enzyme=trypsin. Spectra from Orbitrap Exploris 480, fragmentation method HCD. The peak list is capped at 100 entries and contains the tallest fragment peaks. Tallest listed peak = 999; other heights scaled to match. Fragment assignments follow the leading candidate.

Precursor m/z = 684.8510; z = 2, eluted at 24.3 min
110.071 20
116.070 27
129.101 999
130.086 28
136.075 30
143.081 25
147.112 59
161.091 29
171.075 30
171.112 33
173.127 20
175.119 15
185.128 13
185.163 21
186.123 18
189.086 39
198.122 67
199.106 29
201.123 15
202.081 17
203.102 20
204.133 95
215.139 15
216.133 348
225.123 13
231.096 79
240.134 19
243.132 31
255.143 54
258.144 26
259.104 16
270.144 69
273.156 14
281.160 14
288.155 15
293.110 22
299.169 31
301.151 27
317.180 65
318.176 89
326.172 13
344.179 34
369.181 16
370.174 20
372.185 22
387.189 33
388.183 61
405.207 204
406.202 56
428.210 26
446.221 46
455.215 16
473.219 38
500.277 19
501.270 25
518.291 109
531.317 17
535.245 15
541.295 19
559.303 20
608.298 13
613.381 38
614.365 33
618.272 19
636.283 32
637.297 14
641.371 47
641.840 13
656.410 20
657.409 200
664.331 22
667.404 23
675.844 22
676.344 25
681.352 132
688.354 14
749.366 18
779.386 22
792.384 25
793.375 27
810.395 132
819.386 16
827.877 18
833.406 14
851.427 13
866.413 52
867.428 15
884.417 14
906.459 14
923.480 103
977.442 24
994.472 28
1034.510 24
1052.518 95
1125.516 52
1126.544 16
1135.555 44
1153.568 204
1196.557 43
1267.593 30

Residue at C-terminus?
Lysine, written K.

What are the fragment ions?
y1 = 147.112; y2 = 204.133; y3 = 318.176; y4 = 405.207; y5 = 518.291; y6 = 681.352; y7 = 810.395; y8 = 923.480; y9 = 1052.518; y10 = 1153.568; b2 = 216.133; b3 = 317.180; b4 = 446.221; b5 = 559.303; b6 = 688.354; y1-18 = 129.101; y1-17 = 130.086; y2-18 = 186.123; y3-17 = 301.151; y4-17 = 388.183; y5-18 = 500.277; y6-17 = 664.331; y7-18 = 792.384; y7-17 = 793.375; y8-17 = 906.459; y10-18 = 1135.555; b2-18 = 198.122; b2-17 = 199.106; b3-18 = 299.169; b4-18 = 428.210; b5-18 = 541.295; b7-18 = 833.406; precursor-18^2+ = 675.844; internal-LS-28 = 173.127; internal-LS = 201.123; internal-SN = 202.081; internal-TE-28 = 203.102; internal-EI-28 = 215.139; internal-EI-18 = 225.123; internal-TE = 231.096; internal-EI = 243.132; internal-SNG = 259.104; internal-EY = 293.110; internal-TEI = 344.179; internal-LSNG = 372.185; internal-TEIE = 473.219; immonium Y = 136.075; precursor-18^2+ isotope = 676.344

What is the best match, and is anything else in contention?
SKTEIEYLSNGK, very high